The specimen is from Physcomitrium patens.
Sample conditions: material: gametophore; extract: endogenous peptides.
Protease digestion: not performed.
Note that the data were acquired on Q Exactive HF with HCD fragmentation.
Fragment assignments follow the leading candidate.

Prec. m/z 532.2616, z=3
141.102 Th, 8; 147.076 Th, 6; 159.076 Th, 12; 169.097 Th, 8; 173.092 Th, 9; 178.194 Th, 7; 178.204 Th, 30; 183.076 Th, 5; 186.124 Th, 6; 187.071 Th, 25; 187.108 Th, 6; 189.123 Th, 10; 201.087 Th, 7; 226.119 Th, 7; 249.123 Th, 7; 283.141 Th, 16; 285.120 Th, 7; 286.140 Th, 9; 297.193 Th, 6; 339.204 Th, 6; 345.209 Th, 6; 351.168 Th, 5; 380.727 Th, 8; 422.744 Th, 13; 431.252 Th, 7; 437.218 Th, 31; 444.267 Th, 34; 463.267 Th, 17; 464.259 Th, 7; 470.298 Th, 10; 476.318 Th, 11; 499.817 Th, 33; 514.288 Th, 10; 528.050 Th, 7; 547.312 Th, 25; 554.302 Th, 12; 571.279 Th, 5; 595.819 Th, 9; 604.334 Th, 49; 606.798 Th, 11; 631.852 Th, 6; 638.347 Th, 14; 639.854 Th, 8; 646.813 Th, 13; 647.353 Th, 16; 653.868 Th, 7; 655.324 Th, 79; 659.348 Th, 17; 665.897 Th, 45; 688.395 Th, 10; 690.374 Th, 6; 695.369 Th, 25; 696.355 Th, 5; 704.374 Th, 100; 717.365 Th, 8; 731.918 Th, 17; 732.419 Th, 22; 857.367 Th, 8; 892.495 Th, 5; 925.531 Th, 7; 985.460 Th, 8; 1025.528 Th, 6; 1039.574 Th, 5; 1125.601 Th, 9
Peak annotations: 285.120 is y2 +HE, 857.367 is y7, 985.460 is y8 +K, 571.279 is y10^2+ +GV, 606.798 is y11^2+ +A, 655.324 is y12^2+ +P, 437.218 is y12^3+, 187.071 is b2 +DA, 286.140 is b3 +V, 646.813 is y12-NH3^2+, 159.076 is a2
Peptide call: DAVPAGVKTEDINHE 0.99
Formula: C67H107N19O26
Monoisotopic mass: 1593.7635 Da
Mass error: -0.3 ppm
Share of listed intensity explained: 22%
Taxon: Physcomitrium patens
Measured neutral mass: 1593.763 Da